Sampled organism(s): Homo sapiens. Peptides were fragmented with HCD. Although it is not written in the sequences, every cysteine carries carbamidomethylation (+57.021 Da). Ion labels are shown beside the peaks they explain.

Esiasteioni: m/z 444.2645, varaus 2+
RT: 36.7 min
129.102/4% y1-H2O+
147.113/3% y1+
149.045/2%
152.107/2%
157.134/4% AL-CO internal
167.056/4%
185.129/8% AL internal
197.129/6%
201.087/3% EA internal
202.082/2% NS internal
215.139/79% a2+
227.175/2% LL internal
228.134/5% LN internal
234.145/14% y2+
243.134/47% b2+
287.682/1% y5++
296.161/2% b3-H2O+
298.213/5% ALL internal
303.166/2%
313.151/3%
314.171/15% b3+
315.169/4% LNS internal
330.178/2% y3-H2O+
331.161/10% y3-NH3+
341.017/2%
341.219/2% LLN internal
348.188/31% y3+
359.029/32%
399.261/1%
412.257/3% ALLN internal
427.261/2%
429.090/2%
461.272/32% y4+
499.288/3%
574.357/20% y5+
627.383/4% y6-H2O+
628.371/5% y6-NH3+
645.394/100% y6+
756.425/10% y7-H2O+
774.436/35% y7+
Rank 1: LEALLNSK (prob. 99%)
Mods: none
Formula: C39H70N10O13
Calculated monoisotopic mass: 886.5124 Da
Error: +2.3 ppm
Share of listed intensity explained: 88%
Bonds covered: 7 of 7
Protein match: Prelamin-A/C (LMNA, P02545)
Residues: 137-144
Neutral mass: 886.514 Da
Order not fixed by the main ion series: none